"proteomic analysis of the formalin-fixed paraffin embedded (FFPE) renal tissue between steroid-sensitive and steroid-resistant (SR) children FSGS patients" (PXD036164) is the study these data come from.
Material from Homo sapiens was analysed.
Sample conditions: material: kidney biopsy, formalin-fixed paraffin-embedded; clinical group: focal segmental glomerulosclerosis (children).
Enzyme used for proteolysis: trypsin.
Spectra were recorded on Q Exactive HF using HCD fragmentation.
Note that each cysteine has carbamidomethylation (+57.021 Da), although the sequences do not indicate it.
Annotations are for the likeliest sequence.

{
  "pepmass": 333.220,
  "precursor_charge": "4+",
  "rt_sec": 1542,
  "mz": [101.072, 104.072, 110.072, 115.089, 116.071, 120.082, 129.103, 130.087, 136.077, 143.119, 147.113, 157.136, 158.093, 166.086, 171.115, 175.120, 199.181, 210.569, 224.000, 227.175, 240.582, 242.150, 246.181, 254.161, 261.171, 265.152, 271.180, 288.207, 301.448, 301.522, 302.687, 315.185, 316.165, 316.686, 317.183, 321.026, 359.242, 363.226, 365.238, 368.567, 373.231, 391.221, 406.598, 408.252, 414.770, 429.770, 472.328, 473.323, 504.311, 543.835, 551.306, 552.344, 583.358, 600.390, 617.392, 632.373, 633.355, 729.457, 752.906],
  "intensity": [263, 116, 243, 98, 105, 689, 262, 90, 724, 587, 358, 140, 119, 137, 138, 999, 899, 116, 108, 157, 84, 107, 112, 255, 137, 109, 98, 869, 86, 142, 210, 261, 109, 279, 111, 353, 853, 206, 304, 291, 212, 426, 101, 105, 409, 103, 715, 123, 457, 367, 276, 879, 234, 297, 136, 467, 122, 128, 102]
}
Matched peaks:
101.07,Imm-Q
110.07,Imm-H
158.09,y1-NH3+
175.12,y1+
199.18,a2+
227.18,b2+
242.15,internal LQ
254.16,internal PR
271.18,y2-NH3+
288.21,y2+
359.24,y3+
368.57,y9+++
391.22,internal PRH
429.77,b7++
472.33,y4+
504.31,internal IPRH
543.84,y9-NH3++
552.34,y9++
583.36,y5-NH3+
600.39,y5+
617.39,b5+
Peptide call: IIPRHLQLAIR
Probability: 99%
Modifications: none | Molecular formula: C61H108N20O13 | Explained intensity: 52% | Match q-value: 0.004 | Residues whose order the peaks leave open: P3-H5